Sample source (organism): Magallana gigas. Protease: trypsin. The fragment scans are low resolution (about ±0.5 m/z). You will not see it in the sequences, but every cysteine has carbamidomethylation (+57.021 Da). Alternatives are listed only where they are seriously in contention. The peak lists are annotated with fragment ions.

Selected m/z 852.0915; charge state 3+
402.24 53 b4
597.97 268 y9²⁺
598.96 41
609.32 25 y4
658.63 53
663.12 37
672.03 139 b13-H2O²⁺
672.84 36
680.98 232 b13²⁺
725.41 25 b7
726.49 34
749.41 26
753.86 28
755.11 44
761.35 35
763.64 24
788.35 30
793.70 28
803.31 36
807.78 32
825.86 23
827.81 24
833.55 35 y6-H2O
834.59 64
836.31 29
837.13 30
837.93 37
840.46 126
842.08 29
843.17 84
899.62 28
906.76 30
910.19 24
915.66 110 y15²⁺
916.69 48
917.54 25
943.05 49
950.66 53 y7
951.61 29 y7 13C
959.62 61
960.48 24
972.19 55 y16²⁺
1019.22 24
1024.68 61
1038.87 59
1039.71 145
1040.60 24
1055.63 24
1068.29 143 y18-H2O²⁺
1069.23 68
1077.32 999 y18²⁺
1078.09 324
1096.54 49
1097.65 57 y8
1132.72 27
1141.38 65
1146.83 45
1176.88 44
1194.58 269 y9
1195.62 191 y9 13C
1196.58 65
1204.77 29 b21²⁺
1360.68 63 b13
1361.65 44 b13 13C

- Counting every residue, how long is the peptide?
  A total of 22 residues.

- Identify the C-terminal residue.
  Lysine [K].

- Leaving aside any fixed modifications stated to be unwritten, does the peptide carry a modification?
  Negative.

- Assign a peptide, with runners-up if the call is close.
  1) DSAQPLLEGHNPTPFVEIEFWK	0.99

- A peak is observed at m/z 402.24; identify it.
  You are looking at b4 at m/z 402.24, which corresponds to the first 4 residues (DSAQ), charge 1+.

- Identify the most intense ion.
  m/z: 1077.32 | Ion: y18²⁺ | Description: the last 18 residues (PLLEGHNPTPFVEIEFWK), charge 2+

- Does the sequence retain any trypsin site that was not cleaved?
  Missed sites: 0.